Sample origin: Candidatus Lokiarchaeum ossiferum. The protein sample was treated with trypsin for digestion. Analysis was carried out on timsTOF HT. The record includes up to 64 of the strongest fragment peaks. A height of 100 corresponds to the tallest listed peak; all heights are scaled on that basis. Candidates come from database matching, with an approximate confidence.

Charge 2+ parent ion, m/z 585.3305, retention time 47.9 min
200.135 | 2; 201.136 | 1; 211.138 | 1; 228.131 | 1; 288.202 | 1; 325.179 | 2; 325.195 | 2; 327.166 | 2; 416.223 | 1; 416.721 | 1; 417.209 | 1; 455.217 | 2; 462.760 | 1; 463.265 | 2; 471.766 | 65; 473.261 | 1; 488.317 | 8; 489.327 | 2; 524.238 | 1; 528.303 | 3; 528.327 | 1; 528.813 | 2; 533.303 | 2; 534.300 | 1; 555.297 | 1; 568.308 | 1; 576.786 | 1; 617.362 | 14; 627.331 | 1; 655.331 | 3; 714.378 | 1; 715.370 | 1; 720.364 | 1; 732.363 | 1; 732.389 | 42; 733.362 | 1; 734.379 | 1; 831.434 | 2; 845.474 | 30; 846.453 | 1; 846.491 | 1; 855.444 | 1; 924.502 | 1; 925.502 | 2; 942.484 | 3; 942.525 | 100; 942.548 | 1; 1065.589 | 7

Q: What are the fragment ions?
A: y8 = 942.525, y8^2+ = 471.766, y6 = 732.389, y7 = 845.474, y5 = 617.362, y4 = 488.317, y9^2+ = 528.303, PLDESL internal = 655.331, y8-17 = 925.502, y2 = 288.202, y6-18 = 714.378, y8-18^2+ = 462.760, y8-18 = 924.502, b2 = 228.131, y6-17 = 715.370

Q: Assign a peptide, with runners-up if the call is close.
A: {"NLPLDESLLR": 0.99}

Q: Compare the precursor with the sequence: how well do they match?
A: The error is +1.1 ppm, given a calculated m/z of 585.3299.

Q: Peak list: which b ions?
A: b2.

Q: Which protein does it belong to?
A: Elongation factor 2 (NEF87_001175, A0ABY6HN09), residues 246 to 255.